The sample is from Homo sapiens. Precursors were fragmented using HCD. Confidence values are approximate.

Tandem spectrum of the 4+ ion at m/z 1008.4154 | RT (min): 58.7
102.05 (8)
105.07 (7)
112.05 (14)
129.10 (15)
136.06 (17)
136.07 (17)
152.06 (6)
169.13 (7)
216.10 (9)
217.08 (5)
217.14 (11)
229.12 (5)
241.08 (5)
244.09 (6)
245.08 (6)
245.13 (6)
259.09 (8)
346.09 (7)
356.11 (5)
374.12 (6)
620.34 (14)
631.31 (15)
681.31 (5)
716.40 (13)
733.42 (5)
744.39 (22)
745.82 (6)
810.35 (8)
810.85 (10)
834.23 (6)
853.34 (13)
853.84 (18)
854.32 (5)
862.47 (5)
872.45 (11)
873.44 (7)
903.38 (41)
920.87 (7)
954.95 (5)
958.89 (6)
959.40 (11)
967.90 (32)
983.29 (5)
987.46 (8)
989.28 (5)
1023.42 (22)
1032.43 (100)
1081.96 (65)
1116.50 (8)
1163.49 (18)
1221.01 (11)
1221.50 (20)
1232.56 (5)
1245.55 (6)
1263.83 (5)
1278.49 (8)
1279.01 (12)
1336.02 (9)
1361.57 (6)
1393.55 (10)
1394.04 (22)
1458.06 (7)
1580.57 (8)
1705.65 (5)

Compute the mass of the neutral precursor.
Neutral mass: 4029.632 Da; formula: (m/z − 1.00728) × 4.

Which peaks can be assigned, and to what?
716.40 y7
1232.56 y11
681.31 y12^2+ +E
745.82 y13^2+ +E
810.35 y14^2+ +E
903.38 y16^2+ +GE
967.90 y17^2+ +E
1032.43 y18^2+ +E
1081.96 y19^2+ +V
1163.49 y20^2+ +Y
1221.01 y21^2+ +D
1336.02 y23^2+ +DD
1393.55 y24^2+ +D
1458.06 y25^2+ +E
245.13 b2 +LM
631.31 b5 +KEE
744.39 b6 +I
872.45 b7 +Q
987.46 b8 +D
1245.55 b10 +EE
1705.65 b14
853.34 b14^2+
129.10 y1-H2O
958.89 y17-H2O^2+
959.40 y17-NH3^2+
1023.42 y18-H2O^2+
217.14 a2
216.10 QD-CO internal
217.08 DE-CO internal
229.12 VE internal
241.08 EE-H2O internal
244.09 QD internal
245.08 DE internal
259.09 EE internal
346.09 DDD internal
356.11 DEE-H2O internal
374.12 DEE internal
102.05 Imm-E
136.07 Imm-Y
810.85 y14^2+ iso1
853.84 b14^2+ iso1
1221.50 y21^2+ iso1
1394.04 y24^2+ iso1

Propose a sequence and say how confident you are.
LMKEEIQDEEDDDDYVEEGEEEEEEEEGGLRGEK - near certain, 99%

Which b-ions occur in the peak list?
b2, b5, b6, b7, b8, b10 and b14.